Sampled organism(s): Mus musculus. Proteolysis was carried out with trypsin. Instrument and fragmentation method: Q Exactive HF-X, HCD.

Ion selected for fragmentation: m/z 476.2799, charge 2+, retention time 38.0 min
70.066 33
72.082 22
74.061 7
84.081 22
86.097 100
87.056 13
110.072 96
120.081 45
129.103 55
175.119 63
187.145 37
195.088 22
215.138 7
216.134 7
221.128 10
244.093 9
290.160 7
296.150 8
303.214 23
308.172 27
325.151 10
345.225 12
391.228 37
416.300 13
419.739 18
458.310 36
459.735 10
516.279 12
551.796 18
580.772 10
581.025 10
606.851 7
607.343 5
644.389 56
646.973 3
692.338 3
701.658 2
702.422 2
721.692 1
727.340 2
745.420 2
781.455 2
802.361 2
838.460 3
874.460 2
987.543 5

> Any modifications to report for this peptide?
No, nothing to report.

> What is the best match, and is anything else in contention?
LGHWLAVR, secure, 99%

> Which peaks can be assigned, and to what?
immonium V 72.082, immonium L/I 86.097, immonium H 110.072, y(1) 175.119, int(GH) 195.088, b(3)-H2O 290.160, b(3) 308.172, y(3) 345.225, y(6)²⁺ 391.228, y(7)²⁺ 419.739, y(4) 458.310, y(5) 644.389, y(6) 781.455

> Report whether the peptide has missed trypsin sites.
No site was missed.

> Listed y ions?
y1, y3, y4, y5, y6 and y7.

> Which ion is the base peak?
The peak at m/z 86.097 is immonium L/I: the immonium ion of leucine or isoleucine.

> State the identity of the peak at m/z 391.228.
m/z 391.228 corresponds to y(6)²⁺, i.e. the last 6 residues (HWLAVR), charge 2+.